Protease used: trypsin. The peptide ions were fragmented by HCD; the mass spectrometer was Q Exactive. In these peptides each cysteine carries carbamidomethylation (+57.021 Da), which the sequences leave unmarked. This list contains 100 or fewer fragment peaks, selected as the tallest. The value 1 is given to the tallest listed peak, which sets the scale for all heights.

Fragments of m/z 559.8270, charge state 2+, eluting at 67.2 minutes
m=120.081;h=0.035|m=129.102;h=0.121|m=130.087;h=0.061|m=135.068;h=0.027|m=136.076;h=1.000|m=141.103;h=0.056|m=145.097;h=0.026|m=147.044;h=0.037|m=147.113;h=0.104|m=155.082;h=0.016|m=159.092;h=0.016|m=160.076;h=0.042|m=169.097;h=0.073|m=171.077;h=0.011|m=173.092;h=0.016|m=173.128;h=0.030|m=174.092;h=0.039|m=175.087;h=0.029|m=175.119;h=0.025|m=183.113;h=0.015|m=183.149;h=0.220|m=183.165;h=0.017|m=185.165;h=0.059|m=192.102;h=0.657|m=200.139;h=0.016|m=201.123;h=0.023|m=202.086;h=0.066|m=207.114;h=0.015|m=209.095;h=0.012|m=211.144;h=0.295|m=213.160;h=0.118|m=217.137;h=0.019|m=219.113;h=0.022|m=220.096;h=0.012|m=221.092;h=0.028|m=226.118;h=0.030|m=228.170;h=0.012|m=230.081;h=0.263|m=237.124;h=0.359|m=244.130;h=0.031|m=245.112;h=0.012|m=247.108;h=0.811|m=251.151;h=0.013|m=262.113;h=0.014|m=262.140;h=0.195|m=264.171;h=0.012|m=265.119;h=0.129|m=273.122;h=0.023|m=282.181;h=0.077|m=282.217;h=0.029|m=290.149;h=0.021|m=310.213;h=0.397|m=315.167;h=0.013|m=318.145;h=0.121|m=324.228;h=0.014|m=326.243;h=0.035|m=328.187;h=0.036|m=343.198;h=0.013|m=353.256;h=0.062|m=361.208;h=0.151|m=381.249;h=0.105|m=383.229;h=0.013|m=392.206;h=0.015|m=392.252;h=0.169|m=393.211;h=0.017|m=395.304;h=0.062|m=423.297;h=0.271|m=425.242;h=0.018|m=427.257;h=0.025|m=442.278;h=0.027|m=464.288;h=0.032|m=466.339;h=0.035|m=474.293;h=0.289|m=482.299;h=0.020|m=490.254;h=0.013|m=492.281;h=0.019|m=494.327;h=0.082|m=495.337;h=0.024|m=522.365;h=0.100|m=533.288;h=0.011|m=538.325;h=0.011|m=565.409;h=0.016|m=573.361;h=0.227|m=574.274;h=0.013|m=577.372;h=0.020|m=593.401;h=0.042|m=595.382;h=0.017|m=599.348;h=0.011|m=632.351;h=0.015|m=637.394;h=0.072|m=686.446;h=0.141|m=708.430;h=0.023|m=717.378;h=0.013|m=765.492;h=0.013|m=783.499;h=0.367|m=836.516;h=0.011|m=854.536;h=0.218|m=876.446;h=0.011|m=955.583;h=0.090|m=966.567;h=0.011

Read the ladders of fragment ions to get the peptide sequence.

The precursor at m/z 559.8270 with charge 2+ has a neutral mass of 1117.639 Da.

Take water plus a proton (19.018) as the start and read the y series from the C-terminus:
y1 147.113: +128.095 = K
y2 262.140: +115.027 = D
y3 361.208: +99.068 = V
y4 474.293: +113.085 = L/I
y5 573.361: +99.068 = V
y6 686.446: +113.085 = L/I
y7 783.499: +97.053 = P
y8 854.536: +71.037 = A
y9 955.583: +101.047 = T
Between the last y ion and the whole peptide (MH+): 163.06 = Y

The peptide assignment is YTAPLVLVDK, for which the calculated mass is 1117.638 Da. These steps cannot tell L from I.

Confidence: 99%
What each peak is:
- y1-H2O, 129.102
- y1-NH3, 130.087
- immonium Y, 136.076
- int(AP-CO), 141.103
- int(TA-CO), 145.097
- y1, 147.113
- int(TA-H2O), 155.082
- int(AP), 169.097
- int(TA), 173.092
- int(PL-CO), 183.149
- int(LV-CO), 185.165
- int(PL), 211.144
- int(LV), 213.160
- a2, 237.124
- y2-H2O, 244.130
- y2-NH3, 245.112
- b2-H2O, 247.108
- y2, 262.140
- b2, 265.119
- int(APL), 282.181
- int(PLV), 310.213
- b3-H2O, 318.145
- int(LVL), 326.243
- int(LVD), 328.187
- y3-H2O, 343.198
- y3, 361.208
- int(APLV), 381.249
- int(TAPL), 383.229
- y7²⁺, 392.252
- int(PLVL), 423.297
- int(VLVD), 427.257
- y4, 474.293
- int(PLVLV), 522.365
- y5, 573.361
- int(PLVLVD), 637.394
- y6, 686.446
- y7-H2O, 765.492
- y7, 783.499
- y8, 854.536
- y9, 955.583